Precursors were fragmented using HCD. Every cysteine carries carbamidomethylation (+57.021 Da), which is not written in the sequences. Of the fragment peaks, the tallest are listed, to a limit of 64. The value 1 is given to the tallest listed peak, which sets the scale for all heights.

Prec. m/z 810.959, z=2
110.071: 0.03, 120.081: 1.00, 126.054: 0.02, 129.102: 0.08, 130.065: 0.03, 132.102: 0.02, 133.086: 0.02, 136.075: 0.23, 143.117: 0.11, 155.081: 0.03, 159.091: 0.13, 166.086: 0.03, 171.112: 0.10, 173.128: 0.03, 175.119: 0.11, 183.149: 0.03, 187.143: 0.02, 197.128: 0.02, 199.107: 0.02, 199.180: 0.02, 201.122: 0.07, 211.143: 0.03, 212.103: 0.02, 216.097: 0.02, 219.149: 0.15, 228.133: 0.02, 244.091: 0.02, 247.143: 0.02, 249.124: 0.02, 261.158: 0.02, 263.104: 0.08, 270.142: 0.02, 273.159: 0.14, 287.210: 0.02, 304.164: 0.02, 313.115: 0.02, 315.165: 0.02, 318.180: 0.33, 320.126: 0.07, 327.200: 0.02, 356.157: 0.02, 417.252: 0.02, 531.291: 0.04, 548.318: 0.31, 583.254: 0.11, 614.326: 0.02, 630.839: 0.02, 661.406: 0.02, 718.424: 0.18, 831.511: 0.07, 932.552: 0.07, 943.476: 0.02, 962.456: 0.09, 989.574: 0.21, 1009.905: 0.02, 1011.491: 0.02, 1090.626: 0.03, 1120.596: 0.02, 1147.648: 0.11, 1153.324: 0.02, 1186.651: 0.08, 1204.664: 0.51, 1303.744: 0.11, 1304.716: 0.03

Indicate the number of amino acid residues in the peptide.
It has 16 residues.

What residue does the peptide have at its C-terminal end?
R, arginine.

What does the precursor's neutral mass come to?
With 1.00728 as the proton mass, (m/z − 1.00728) × 2 = 1619.903 Da.

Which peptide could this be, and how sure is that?
GLFVGGTGTLGLPYLR
Match confidence: 99%

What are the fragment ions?
* 120.08 = immonium F
* 136.08 = immonium Y
* 143.12 = a2
* 171.11 = b2
* 175.12 = y1
* 183.15 = int LP-28
* 211.14 = int LP
* 216.10 = int GGT
* 219.15 = int FV-28
* 247.14 = int FV
* 261.16 = int LF
* 304.16 = int FVG
* 315.17 = int VGGT
* 318.18 = b3
* 417.25 = b4
* 531.29 = b6
* 548.32 = y4
* 614.33 = b7-18
* 661.41 = y5
* 718.42 = y6
* 831.51 = y7
* 932.55 = y8
* 989.57 = y9
* 1090.63 = y10
* 1147.65 = y11
* 1186.65 = y12-18
* 1204.66 = y12
* 1303.74 = y13

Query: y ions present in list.
y1, y4, y5, y6, y7, y8, y9, y10, y11, y12 and y13.

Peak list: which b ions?
b2, b3, b4 and b6.

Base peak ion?
That peak, m/z 120.081, is immonium F: the immonium ion of phenylalanine.